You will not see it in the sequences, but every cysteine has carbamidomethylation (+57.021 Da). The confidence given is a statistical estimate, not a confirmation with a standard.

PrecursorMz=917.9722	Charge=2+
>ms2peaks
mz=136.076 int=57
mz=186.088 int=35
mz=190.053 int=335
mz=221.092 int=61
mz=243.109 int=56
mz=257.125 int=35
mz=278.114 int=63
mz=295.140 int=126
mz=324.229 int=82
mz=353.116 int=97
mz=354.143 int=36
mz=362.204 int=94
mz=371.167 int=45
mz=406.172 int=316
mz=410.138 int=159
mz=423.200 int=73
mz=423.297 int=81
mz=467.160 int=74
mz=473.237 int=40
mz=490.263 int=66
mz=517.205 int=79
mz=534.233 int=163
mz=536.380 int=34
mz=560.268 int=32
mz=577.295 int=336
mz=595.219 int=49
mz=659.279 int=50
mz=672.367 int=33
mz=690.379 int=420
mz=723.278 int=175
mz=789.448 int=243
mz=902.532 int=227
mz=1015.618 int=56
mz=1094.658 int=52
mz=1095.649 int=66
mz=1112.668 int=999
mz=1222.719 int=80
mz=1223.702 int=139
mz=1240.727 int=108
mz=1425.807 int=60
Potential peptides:
1. (ac)-M(ox)YGGQQPILVLSQNTK: 99%
Mass error: +0.2 ppm; Cleavages seen: 13 of 15; From protein: T-complex protein 1 subunit gamma (LOC113503333, A0A7E5WJN2); Position in protein: 1-16; Residues the ladder does not order: N14-K16
Fragment assignments:
mz,ion
362.204,y3
490.263,y4
577.295,y5
690.379,y6
789.448,y7
902.532,y8
1015.618,y9
1112.668,y10
1240.727,y11
1425.807,y13
190.053,b1
353.116,b2
410.138,b3
467.160,b4
595.219,b5
723.278,b6
473.237,y4-NH3
560.268,y5-NH3
672.367,y6-H2O
1094.658,y10-H2O
1095.649,y10-NH3
1222.719,y11-H2O
1223.702,y11-NH3
659.279,b6-CH4SO
186.088,int(GQ)
221.092,int(YG)
243.109,int(QN)
257.125,int(QQ)
278.114,int(YGG)
324.229,int(PIL)
371.167,int(GGQQ)
406.172,int(YGGQ)
423.297,int(PILV)
536.380,int(PILVL)
136.076,immonium Y

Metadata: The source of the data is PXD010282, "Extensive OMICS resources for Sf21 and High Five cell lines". The study's record names Spodoptera frugiperda and Trichoplusia ni. The protein sample was treated with trypsin for digestion. The software merged each recognised isotope cluster into one peak at charge 1.